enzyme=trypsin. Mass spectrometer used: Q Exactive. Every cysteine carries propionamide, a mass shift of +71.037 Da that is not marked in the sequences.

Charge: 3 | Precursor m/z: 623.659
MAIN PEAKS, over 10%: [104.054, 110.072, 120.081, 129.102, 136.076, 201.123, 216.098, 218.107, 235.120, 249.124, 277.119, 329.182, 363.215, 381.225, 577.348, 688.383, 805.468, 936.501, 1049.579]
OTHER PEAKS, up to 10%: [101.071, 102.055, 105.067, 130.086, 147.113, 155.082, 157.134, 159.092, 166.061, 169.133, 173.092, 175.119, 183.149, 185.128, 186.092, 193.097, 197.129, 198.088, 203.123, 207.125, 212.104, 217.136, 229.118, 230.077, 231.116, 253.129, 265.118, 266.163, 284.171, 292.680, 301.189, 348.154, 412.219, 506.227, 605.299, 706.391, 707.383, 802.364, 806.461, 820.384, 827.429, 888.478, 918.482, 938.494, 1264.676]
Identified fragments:
147.11	y1
284.17	y2
381.23	y3
577.35	y5
706.39	y6
805.47	y7
936.50	y8
1049.58	y9
1264.68	y11
277.12	b2
348.15	b3
506.23	b5
605.30	b6
820.38	b8
129.10	y1-H2O
130.09	y1-NH3
266.16	y2-H2O
363.22	y3-H2O
688.38	y6-H2O
918.48	y8-H2O
802.36	b8-H2O
249.12	a2
155.08	AT-H2O internal
169.13	PV-CO internal
173.09	AT internal
197.13	PV internal
198.09	SQ-H2O internal
201.12	VE-CO internal
203.12	MV-CO internal
207.13	PH-CO internal
216.10	SQ internal
229.12	VE internal
231.12	MV internal
235.12	PH internal
329.18	SQI internal
101.07	Q immonium
102.06	E immonium
104.05	M immonium
110.07	H immonium
120.08	F immonium
Sequence: FEATGVSQIMVEPVPHK - very high, 99%
Chemical formula: C84H133N21O25S | Matched intensity: 84% | Residues the ladder does not order: F1-E2, T4-G5, S7-Q8, P13-V14